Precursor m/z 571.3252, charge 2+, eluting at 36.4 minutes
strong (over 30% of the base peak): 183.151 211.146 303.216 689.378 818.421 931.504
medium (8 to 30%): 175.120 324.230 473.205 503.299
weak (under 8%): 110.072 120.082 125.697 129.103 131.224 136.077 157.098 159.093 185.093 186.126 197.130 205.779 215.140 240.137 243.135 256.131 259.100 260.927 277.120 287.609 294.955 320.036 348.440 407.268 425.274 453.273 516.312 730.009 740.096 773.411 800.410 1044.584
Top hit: PIIEWAEKR 99%
PTMs: none
Matched intensity: 86%
Bonds covered: 7 of 8
Order not shown by the fragments: A6-E7
Ions assigned:
m/z 159.093: immonium W
m/z 175.120: y1
m/z 183.151: a2
m/z 211.146: b2
m/z 215.140: IE-CO internal
m/z 243.135: IE internal
m/z 303.216: y2
m/z 324.230: b3
m/z 453.273: b4
m/z 503.299: y4
m/z 689.378: y5
m/z 800.410: y6-H2O
m/z 818.421: y6
m/z 931.504: y7
m/z 1044.584: y8

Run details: The sample was sourced from Homo sapiens. The method of fragmentation was HCD.